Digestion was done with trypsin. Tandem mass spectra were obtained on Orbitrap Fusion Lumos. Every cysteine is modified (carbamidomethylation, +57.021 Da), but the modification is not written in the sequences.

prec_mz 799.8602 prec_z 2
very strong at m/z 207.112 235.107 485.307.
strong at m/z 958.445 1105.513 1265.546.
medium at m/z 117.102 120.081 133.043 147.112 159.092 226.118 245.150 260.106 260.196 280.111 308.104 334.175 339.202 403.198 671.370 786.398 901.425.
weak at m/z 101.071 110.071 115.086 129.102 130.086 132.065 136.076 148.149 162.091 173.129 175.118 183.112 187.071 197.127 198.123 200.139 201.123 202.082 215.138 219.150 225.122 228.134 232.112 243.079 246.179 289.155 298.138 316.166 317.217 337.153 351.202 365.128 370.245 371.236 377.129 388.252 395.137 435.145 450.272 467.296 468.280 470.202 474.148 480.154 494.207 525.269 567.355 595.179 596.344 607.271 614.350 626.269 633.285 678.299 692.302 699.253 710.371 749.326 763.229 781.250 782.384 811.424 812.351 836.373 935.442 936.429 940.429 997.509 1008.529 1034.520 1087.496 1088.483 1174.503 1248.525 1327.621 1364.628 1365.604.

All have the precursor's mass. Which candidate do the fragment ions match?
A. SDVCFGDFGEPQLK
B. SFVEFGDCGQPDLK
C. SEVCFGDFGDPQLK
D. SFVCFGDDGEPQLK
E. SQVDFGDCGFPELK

SFVCFGDDGEPQLK, choice D.

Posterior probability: 99%
Peaks accounted for:
- y(4), 485.307
- a(2), 207.112
- b(2), 235.107
- y(9), 958.445
- y(10), 1105.513
- y(11), 1265.546
- int(PQ), 226.118
- int(CF-CO), 280.111
- y(6), 671.370
- b(3), 334.175
- y(7), 786.398
- int(PQL), 339.202
- int(VC), 260.106
- imm(F), 120.081
- imm(C(cam)), 133.043
- y(8), 901.425
- y(2), 260.196
- y(1), 147.112
- int(CF), 308.104
- b(3)-H2O, 316.166
- int(VC-CO), 232.112
- y(1)-H2O, 129.102
- y(4)-H2O, 467.296
- y(1)-NH3, 130.086
- y(11)-NH3, 1248.525
- int(GE), 187.071
- int(CFG), 365.128
- y(5), 614.350
- int(PQ-CO), 198.123
- b(4), 494.207
- y(4)-NH3, 468.280
- int(CFGD), 480.154
- imm(Q), 101.071
- y(9)-H2O, 940.429
- y(10)-H2O, 1087.496
- y(3)-H2O, 370.245
- y(3), 388.252
- y(5)-H2O, 596.344
- y(10)-NH3, 1088.483